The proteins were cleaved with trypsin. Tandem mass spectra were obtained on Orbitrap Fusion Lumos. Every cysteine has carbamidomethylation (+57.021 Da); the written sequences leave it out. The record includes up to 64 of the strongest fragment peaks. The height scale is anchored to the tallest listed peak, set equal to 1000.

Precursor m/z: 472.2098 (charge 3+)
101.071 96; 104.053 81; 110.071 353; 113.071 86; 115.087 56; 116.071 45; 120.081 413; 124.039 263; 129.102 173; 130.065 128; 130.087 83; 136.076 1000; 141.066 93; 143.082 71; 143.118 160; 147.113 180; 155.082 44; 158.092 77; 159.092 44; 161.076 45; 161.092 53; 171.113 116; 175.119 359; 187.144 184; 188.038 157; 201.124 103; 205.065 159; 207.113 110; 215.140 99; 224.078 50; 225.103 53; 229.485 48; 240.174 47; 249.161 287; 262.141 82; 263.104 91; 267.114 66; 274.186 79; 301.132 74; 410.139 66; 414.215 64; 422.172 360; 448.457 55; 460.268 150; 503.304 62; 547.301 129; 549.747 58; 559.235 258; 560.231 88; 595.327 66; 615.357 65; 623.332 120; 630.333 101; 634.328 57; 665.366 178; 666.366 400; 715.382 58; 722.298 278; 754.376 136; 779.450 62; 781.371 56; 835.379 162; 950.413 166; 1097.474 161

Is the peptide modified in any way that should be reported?
Yes, it carries oxidation on M3.

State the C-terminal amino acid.
Lysine, symbol K.

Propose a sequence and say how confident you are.
LGM(+15.99)FDIYHCDK
Probability: 99%

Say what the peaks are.
immonium M: 104.053
immonium H: 110.071
immonium F: 120.081
y1-H2O+: 129.102
y1-NH3+: 130.087
immonium Y: 136.076
a2+: 143.118
y1+: 147.113
b2+: 171.113
int. GM(+15.99): 205.065
y2+: 262.141
int. FD: 263.104
int. YH: 301.132
int. M(+15.99)FD: 410.139
int. IYH: 414.215
y3+: 422.172
y4+: 559.235
y5+: 722.298
y6+: 835.379
y7+: 950.413
y8+: 1097.474

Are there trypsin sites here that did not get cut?
No, none.